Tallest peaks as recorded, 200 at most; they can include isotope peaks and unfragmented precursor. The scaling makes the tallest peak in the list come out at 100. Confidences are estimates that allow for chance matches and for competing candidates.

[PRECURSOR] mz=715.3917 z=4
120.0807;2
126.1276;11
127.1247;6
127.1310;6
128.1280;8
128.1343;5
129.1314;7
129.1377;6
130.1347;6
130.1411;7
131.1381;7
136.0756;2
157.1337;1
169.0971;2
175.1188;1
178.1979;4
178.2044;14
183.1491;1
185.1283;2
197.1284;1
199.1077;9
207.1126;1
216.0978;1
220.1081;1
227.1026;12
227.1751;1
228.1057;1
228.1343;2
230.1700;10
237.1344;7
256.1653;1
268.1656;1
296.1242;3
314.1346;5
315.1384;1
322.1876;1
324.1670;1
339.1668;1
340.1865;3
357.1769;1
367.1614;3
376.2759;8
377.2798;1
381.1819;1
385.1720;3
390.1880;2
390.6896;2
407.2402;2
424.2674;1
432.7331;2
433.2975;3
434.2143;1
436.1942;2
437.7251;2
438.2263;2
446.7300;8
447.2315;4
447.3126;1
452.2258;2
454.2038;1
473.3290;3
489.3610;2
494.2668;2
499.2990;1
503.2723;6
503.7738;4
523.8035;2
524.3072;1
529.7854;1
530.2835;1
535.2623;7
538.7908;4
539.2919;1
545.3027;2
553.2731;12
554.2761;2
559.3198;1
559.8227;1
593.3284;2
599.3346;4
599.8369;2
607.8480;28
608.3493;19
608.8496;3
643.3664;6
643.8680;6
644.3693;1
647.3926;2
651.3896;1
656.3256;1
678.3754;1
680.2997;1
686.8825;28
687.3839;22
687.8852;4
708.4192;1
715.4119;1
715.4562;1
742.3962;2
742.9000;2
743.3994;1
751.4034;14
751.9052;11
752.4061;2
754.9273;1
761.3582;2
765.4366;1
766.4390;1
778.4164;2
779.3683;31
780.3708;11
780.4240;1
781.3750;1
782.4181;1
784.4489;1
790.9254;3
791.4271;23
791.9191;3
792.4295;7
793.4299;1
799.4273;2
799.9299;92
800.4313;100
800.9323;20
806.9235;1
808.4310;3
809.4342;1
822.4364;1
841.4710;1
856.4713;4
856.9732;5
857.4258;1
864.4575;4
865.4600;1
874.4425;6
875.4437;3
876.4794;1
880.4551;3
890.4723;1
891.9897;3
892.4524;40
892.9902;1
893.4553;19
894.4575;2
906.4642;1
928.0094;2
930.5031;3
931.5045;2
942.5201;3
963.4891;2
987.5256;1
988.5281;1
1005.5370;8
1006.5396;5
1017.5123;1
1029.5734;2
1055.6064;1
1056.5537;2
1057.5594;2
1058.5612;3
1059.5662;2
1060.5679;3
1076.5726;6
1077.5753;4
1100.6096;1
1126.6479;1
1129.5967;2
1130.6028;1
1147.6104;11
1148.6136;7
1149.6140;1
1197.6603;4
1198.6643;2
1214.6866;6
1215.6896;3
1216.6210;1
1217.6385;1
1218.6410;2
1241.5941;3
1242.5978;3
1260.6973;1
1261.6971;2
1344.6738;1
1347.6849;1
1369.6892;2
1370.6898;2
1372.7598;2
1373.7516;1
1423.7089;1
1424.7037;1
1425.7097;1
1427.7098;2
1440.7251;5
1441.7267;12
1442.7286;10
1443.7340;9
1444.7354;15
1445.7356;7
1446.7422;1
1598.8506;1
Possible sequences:
1) VHSQTPEILAALPESAPAVRPTC(+57.02)GK(+229.16): secure, 99%
Modifications: carbamidomethylation on C23 and a TMT 6/10/11-plex tag on K25
Calculated mass: 2857.5323 Da
Backbone bonds with an ion: 20 of 24
Protein: Hepatocyte growth factor activator serine protease (Hgfac, Q9R098)
Position in protein: 370-394
Organism: Mus musculus
Measured neutral mass: 2857.538 Da
Order taken from the database: V1-H2, P6-E7, V19-R20, P21-T22
Peak identities:
y1	376.28
y2	433.30
y3	593.33
y5	791.43
y7++	523.80
y8++	559.32
y9	1214.69
y9++	607.85
y10++	643.37
y11	1372.76
y11++	686.88
y12++	751.40
y13	1598.85
y13++	799.93
y14++	856.47
y15++	891.99
b2	237.13
b3	324.17
b4	452.23
b5	553.27
b7	779.37
b7++	390.19
b8	892.45
b8++	446.73
b9	1005.54
b9++	503.27
b10	1076.57
b10++	538.79
b11	1147.61
b12	1260.70
y6-NH3	930.50
y7-NH3	1029.57
y8-NH3	1100.61
y9-NH3	1197.66
y9-NH3++	599.33
y11-NH3++	678.38
y12-H2O++	742.40
y13-H2O++	790.93
b4-H2O	434.21
b5-H2O	535.26
b7-H2O	761.36
b7-H2O++	381.18
b8-H2O	874.44
b8-H2O++	437.73
b9-H2O	987.53
b9-H2O++	494.27
b10-H2O	1058.56
b10-H2O++	529.79
b11-H2O	1129.60
b15-H2O++	778.42
a8	864.46
internal LA-CO	157.13
internal AP	169.10
internal LA	185.13
internal TP	199.11
internal SQ	216.10
internal PE	227.10
internal IL	227.18
internal LAA	256.17
internal PAV	268.17
internal PES-H2O	296.12
internal PES	314.13
internal PEI	340.19
internal PESA	385.17
internal PAVR	424.27
internal HSQT	454.20
internal PEILA	524.31
whole tag	230.17
reporter	126.13
reporter	127.12
reporter	127.13
reporter	128.13
reporter	128.13
reporter	129.13
reporter	129.14
reporter	130.13
reporter	130.14
reporter	131.14
internal PE isotope	228.11
internal PES isotope	315.14
y1 isotope	377.28
b7++ isotope	390.69
b8-H2O++ isotope	438.23
b8++ isotope	447.23
b9++ isotope	503.77
b10-H2O++ isotope	530.28
b10++ isotope	539.29
b5 isotope	554.28
y8++ isotope	559.82
y9-NH3++ isotope	599.84
y9++ isotope	608.35
y9++ 2nd isotope	608.85
y10++ isotope	643.87
y10++ 2nd isotope	644.37
y11++ isotope	687.38
y11++ 2nd isotope	687.89
y12-H2O++ isotope	742.90
y12-H2O++ 2nd isotope	743.40
y12++ isotope	751.91
y12++ 2nd isotope	752.41
b7 isotope	780.37
b7 2nd isotope	781.38
y5 isotope	792.43
y5 2nd isotope	793.43
y13++ isotope	800.43
y13++ 2nd isotope	800.93
y14++ isotope	856.97
a8 isotope	865.46
b8-H2O isotope	875.44
b8 isotope	893.46
b8 2nd isotope	894.46
y6-NH3 isotope	931.50
b9-H2O isotope	988.53
b9 isotope	1006.54
b10-H2O isotope	1059.57
b10 isotope	1077.58
b11-H2O isotope	1130.60
b11 isotope	1148.61
b11 2nd isotope	1149.61
y9-NH3 isotope	1198.66
y9 isotope	1215.69
b12 isotope	1261.70
y11 isotope	1373.75

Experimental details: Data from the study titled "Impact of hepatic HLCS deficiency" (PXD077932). The sample under study is from Mus musculus. Recorded for this sample: run type: fraction series; material: liver; genotype: Hlcs floxed; time: 24 h fasted; tmt mix: eGFP-injected control and iCre-injected Hlcs liver knockout; fraction: 14. The proteins were cleaved with trypsin. How were the spectra acquired? On Orbitrap Fusion Lumos, using HCD.